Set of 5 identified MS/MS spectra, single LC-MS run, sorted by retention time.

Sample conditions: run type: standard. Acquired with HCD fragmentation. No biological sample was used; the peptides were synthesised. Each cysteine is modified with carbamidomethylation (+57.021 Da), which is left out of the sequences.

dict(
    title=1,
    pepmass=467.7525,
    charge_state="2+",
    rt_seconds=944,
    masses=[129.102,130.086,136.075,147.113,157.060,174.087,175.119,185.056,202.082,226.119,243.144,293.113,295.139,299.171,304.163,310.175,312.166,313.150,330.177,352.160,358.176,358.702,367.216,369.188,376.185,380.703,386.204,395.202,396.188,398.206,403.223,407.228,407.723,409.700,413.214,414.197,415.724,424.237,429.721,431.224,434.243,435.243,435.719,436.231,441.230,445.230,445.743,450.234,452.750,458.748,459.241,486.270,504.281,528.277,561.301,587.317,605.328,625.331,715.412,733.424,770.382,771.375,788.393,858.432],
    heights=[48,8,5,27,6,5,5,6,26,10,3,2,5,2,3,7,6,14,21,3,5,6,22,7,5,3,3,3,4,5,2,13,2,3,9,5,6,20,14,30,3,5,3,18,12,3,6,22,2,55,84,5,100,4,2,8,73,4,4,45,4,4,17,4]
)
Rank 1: SNKTPPYK
Conf.: 0.99
Could also be: none
PTMs: none
Chemical formula: C42H67N11O13
Calculated mass: 933.4920 Da
Bond coverage: 7 of 7
What each peak is: y4 504.281, prec-NH3²⁺ 459.241, y5 605.328, prec-H2O²⁺ 458.748, y1-H2O 129.102, y6 733.424, b4 431.224, y1 147.113, b2 202.082, y6²⁺ 367.216, b3 330.177, y7²⁺ 424.237, b7 788.393, b3-NH3 313.150, y3 407.228, b4-H2O 413.214, y5-H2O 587.317, y1-NH3 130.086, y2 310.175, y6-NH3²⁺ 358.702, y7-NH3²⁺ 415.724, b3-H2O 312.166, b2-NH3 185.056, internal PPY 358.176, a2 174.087, b4-NH3 414.197, y4-H2O 486.270, imm(Y) 136.075, b5 528.277, y6-H2O 715.412, b6 625.331, b7-H2O 770.382, internal NK 243.144, b6-H2O²⁺ 304.163

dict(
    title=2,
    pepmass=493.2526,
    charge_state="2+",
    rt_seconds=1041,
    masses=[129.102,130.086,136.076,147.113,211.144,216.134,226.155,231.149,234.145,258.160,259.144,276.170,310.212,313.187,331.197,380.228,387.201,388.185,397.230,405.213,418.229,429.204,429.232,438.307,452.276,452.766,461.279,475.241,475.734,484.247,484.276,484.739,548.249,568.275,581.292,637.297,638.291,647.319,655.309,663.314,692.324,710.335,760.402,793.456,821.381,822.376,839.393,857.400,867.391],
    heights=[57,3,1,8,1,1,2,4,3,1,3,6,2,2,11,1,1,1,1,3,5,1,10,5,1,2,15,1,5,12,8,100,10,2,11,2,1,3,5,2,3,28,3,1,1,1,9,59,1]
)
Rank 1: KFEYSPSK
Conf.: 0.99
Could also be: none
PTMs: none
Chemical formula: C46H68N10O14
Calculated mass: 984.4916 Da
Bond coverage: 7 of 7
What each peak is: prec-NH3²⁺ 484.739, y7 857.400, y1-H2O 129.102, y6 710.335, prec-H2O²⁺ 484.247, y3 331.197, y5 581.292, b7 839.393, y1 147.113, b2 276.170, y4 418.229, b5 655.309, b2-NH3 259.144, b3 405.213, y6-H2O 692.324, y2 234.145, y1-NH3 130.086, y3-H2O 313.187, b4 568.275, b5-H2O 637.297, b7-H2O 821.381, b2-H2O 258.160, y2-H2O 216.134, b3-NH3 388.185, y7²⁺ 429.204, b3-H2O 387.201, imm(Y) 136.076

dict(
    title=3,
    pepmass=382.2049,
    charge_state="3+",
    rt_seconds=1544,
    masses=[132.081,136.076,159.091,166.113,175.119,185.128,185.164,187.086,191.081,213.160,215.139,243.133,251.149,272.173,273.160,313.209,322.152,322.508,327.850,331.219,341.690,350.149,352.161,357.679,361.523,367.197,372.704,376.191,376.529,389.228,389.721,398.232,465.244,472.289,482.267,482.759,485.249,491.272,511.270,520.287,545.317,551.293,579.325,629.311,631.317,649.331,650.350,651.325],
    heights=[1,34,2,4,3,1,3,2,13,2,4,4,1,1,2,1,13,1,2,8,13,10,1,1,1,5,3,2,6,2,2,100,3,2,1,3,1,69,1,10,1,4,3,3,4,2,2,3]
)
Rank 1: YWLHVDRR
Conf.: 0.99
Could also be: none
PTMs: none
Chemical formula: C53H77N17O12
Calculated mass: 1143.5938 Da
Bond coverage: 6 of 7
What each peak is: y6²⁺ 398.232, y7²⁺ 491.272, imm(Y) 136.076, y5²⁺ 341.690, a2 322.152, b2 350.149, y2 331.219, prec-NH3³⁺ 376.529, y2²⁺ 166.113, internal LHVD 465.244, y1 175.119, y7-NH3²⁺ 482.759, y6-NH3²⁺ 389.721, y7³⁺ 327.850, imm(W) 159.091, y6-H2O²⁺ 389.228, y4²⁺ 273.160, internal LH 251.149, internal HVD 352.161, y7-H2O²⁺ 482.267, y4 545.317, y2-H2O 313.209

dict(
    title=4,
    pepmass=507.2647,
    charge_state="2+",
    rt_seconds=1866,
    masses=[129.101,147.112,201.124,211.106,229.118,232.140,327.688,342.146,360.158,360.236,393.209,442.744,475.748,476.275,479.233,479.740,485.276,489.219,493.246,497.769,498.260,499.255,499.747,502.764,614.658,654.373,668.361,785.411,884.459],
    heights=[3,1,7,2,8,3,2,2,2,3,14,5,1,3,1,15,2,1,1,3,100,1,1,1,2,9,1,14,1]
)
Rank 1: EVMFFKGR
Conf.: 0.98
Could also be: none
PTMs: none
Chemical formula: C47H72N12O11S
Calculated mass: 1012.5164 Da
Bond coverage: 5 of 7
What each peak is: prec-H2O²⁺ 498.260, y6²⁺ 393.209, y6 785.411, y5 654.373, b2 229.118, a2 201.124, y7²⁺ 442.744, y3 360.236, y2 232.140, b3 360.158, b3-H2O 342.146, b2-H2O 211.106, y5²⁺ 327.688, b4-H2O 489.219

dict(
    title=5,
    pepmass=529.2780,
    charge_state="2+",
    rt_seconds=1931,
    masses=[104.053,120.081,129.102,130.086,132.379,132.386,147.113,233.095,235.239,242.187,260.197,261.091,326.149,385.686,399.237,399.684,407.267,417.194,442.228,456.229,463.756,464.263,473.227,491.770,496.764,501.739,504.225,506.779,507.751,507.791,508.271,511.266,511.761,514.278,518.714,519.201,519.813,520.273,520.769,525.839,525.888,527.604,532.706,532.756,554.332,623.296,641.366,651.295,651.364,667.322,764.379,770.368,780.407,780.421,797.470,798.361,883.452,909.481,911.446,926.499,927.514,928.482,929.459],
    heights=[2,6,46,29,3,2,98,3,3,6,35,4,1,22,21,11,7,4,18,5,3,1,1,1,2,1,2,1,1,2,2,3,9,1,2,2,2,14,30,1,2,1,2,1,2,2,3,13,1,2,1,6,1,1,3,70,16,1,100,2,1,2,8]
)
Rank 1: MERSFFLK
Conf.: 0.99
Could also be: none
PTMs: none
Chemical formula: C49H76N12O12S
Calculated mass: 1056.5426 Da
Bond coverage: 7 of 7
What each peak is: b7 911.446, y1 147.113, b6 798.361, y1-H2O 129.102, y2 260.197, prec-NH3²⁺ 520.769, y1-NH3 130.086, y6²⁺ 399.237, a7 883.452, prec-H2O²⁺ 520.273, b5 651.295, b6²⁺ 399.684, y3 407.267, y2-H2O 242.187, imm(F) 120.081, a6 770.368, b7²⁺ 456.229, b3 417.194, b2 261.091, y5 641.366, y7²⁺ 463.756, a2 233.095, y6 797.470, imm(M) 104.053, b4 504.225, a5 623.296, y4 554.332, y7-NH3 909.481, b5²⁺ 326.149